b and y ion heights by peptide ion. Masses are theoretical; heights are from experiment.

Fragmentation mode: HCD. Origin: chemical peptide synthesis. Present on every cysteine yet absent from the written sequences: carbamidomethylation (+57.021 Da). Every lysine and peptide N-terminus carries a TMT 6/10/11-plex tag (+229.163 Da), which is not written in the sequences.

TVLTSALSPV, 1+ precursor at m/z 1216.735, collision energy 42
    215.139=110 (y2+)
    302.171=20 (y3+)
    331.218=999 (b1+)
    430.286=859 (b2+)
    543.370=519 (b3+)
    644.418=360 (b4+)
    731.450=320 (b5+)
    802.487=120 (b6+)
    915.571=20 (b7+)

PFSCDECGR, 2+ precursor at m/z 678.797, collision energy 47
    175.119=999 (y1+)
    232.140=220 (y2+)
    327.223=60 (b1+)
    392.171=629 (y3+)
    474.291=410 (b2+)
    521.214=869 (y4+)
    561.323=260 (b3+)
    636.241=120 (y5+)
    721.354=80 (b4+)
    796.271=70 (y6+)
    836.381=380 (b5+)
    883.303=110 (y7+)
    965.424=80 (b6+)
    1030.372=60 (y8+)

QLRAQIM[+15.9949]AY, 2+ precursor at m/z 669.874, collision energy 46
    182.081=482 (y1+)
    253.118=118 (y2+)
    349.729=118 (b4++)
    358.229=999 (b1+)
    413.758=470 (b5++)
    470.301=212 (b6++)
    471.313=576 (b2+)
    627.414=71 (b3+)
    698.451=411 (b4+)
    826.510=200 (b5+)
    939.594=59 (b6+)

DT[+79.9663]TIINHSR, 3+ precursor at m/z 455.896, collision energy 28
    175.119=60 (y1+)
    200.109=90 (y3++)
    257.130=200 (y4++)
    262.151=110 (y2+)
    313.672=430 (y5++)
    345.197=110 (b1+)
    370.214=70 (y6++)
    399.210=310 (y3+)
    420.738=40 (y7++)
    513.253=999 (y4+)
    526.211=50 (b2+)
    626.337=719 (y5+)
    627.259=120 (b3+)
    739.421=20 (y6+)
    740.343=230 (b4+)
    853.427=50 (b5+)
    967.470=20 (b6+)